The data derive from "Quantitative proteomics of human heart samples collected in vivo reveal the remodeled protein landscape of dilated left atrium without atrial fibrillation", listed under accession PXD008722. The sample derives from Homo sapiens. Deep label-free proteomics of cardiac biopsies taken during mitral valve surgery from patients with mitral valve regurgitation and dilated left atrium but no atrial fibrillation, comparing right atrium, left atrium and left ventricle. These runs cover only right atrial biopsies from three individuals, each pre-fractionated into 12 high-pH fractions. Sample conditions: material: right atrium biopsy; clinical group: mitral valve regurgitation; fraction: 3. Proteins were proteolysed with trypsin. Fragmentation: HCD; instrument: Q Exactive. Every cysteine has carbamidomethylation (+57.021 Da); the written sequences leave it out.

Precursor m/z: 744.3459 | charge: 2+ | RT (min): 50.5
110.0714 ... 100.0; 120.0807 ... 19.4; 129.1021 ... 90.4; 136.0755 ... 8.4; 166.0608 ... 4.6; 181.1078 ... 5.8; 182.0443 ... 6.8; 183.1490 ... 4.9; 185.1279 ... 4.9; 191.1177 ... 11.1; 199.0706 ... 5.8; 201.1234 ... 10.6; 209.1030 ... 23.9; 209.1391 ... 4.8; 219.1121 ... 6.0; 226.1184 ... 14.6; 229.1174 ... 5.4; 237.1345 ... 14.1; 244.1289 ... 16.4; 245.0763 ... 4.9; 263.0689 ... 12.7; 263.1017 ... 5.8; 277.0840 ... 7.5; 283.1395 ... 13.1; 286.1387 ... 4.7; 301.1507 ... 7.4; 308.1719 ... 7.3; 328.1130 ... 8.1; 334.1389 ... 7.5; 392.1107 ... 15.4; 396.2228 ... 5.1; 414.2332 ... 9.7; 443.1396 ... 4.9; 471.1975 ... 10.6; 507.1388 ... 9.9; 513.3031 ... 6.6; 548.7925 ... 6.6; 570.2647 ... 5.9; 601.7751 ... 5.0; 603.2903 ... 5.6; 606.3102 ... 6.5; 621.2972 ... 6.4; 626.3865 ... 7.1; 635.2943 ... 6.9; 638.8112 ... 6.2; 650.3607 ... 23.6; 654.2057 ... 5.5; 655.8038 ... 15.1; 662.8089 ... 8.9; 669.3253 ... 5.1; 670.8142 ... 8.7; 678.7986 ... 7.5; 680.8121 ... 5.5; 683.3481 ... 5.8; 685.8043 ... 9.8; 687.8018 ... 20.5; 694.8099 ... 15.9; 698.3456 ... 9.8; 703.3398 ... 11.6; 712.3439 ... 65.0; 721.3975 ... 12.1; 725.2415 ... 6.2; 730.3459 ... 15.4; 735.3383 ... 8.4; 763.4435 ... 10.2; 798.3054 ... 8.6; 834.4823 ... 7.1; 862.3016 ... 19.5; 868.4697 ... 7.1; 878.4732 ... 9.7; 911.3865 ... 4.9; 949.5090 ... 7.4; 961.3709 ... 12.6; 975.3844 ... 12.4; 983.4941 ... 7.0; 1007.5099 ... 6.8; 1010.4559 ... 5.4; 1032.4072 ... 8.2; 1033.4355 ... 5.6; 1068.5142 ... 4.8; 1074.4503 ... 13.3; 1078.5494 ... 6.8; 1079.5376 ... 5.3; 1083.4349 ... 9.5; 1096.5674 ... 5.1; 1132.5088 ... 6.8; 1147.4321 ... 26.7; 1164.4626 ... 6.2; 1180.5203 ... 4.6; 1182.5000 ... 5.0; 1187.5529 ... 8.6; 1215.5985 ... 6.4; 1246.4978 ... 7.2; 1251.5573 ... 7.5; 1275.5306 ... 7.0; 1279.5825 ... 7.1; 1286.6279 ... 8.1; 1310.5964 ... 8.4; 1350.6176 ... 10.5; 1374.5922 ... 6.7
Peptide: no reliable match